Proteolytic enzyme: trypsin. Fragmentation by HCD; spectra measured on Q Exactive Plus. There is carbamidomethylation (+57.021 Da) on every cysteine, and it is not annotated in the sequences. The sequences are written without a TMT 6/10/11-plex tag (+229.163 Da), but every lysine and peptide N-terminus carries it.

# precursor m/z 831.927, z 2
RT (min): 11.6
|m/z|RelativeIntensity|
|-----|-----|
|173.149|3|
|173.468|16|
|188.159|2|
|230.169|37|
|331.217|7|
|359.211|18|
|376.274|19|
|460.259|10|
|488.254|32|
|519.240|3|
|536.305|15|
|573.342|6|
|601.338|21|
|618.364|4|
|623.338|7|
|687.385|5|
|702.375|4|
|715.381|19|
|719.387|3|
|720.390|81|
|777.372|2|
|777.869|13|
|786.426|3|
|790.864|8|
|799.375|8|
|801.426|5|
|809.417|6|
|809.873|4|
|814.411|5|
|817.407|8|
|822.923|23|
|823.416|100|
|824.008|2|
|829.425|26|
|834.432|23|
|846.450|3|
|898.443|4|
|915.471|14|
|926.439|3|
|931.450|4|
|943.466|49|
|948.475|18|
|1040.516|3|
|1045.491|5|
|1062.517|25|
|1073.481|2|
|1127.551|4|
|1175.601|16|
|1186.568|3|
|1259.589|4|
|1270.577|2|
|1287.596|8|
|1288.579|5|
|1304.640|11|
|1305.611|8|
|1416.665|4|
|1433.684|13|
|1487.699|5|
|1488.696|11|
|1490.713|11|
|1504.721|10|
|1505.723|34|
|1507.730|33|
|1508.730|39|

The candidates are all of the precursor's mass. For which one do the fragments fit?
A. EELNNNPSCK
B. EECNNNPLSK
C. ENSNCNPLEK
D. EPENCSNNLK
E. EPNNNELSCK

A

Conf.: firm, 99%
Assignments: 230.17 intact tag | 331.22 a1 | 359.21 b1 | 376.27 y1 | 460.26 a2 | 488.25 b2 | 536.31 y2 | 573.34 a3 | 601.34 b3 | 623.34 y3 | 687.39 a4 | 702.38 y4-H2O | 715.38 b4 | 720.39 y4 | 801.43 a5 | 817.41 y5-NH3 | 822.92 parent-H2O^2 | 823.42 parent-NH3^2 | 829.43 b5 | 834.43 y5 | 915.47 a6 | 926.44 b6-NH3 | 931.45 y6-NH3 | 943.47 b6 | 948.48 y6 | 1040.52 b7 | 1045.49 y7-NH3 | 1062.52 y7 | 1127.55 b8 | 1175.60 y8 | 1304.64 y9